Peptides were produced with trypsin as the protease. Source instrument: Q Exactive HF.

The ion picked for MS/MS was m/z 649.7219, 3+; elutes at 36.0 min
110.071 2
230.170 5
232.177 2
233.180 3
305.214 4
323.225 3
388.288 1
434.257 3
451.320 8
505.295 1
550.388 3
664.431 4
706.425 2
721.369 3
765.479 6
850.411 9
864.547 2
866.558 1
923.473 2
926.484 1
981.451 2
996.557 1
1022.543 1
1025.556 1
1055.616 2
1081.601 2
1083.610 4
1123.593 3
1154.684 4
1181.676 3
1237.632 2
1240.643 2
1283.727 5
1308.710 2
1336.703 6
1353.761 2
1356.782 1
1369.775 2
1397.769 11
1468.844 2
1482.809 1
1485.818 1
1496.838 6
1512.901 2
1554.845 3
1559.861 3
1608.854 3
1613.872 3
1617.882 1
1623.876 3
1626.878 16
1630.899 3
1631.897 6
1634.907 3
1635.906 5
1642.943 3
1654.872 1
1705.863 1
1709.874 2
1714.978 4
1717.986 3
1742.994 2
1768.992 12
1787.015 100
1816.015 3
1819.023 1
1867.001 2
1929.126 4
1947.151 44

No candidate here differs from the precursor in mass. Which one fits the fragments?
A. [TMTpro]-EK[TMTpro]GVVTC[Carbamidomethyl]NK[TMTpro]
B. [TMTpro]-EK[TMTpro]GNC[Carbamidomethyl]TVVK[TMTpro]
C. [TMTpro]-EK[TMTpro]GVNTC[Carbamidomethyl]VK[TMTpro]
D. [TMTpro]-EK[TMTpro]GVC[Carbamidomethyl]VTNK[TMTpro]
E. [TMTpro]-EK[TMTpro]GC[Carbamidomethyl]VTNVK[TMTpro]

E ([TMTpro]-EK[TMTpro]GC[Carbamidomethyl]VTNVK[TMTpro]). Matched fragment ions of the b and y series: 5 for A, 7 for B, 7 for C, 6 for D and 12 for E.

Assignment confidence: 0.99
Fragment matches: 305.214 cleaved tag | 434.257 b1 | 451.320 y1 | 550.388 y2 | 664.431 y3 | 765.479 y4 | 864.547 y5 | 866.558 b2 | 1055.616 a4 | 1081.601 y7 | 1083.610 b4 | 1283.727 b6 | 1369.775 a7 | 1397.769 b7 | 1468.844 a8 | 1496.838 b8 | 1947.151 precursor